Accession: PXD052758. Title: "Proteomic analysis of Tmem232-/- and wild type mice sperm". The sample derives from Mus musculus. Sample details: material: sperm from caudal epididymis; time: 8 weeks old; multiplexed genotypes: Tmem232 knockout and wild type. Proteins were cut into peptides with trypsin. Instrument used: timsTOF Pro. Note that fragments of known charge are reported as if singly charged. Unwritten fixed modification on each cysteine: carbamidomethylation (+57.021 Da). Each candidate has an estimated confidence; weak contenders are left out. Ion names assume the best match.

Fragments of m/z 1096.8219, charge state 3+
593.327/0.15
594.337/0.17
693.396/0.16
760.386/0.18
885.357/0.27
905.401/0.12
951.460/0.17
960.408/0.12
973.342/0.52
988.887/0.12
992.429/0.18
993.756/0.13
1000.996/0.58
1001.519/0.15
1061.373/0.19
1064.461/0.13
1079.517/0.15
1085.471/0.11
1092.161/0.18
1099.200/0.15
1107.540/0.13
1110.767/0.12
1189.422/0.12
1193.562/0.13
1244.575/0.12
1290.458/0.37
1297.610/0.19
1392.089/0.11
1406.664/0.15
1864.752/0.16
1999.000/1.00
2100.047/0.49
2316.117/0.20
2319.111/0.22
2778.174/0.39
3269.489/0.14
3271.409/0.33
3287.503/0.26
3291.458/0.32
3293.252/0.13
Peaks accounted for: y8 951.460; y9 +Q 1079.517; y10 +N 1193.562; y12 +VN 1406.664; y13^2+ +I 760.386; y18 1999.000; y19 +T 2100.047; y21 +SE 2316.117; b8 973.342; b10 +SE 1189.422; b11 +T 1290.458
Proposed peptide: DAM[Oxidation]M[Oxidation]SQNYSETPGPEVIVNNQCSTTNLQK
Probability: 90%
Modifications: oxidation on M3 and oxidation on M4; Bonds covered: 8 of 28; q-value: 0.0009; Protein match: A-kinase anchor protein 4 (Akap4, Q60662); Protein positions: 739-767; Species: Mus musculus; Precursor neutral mass: 3287.444 Da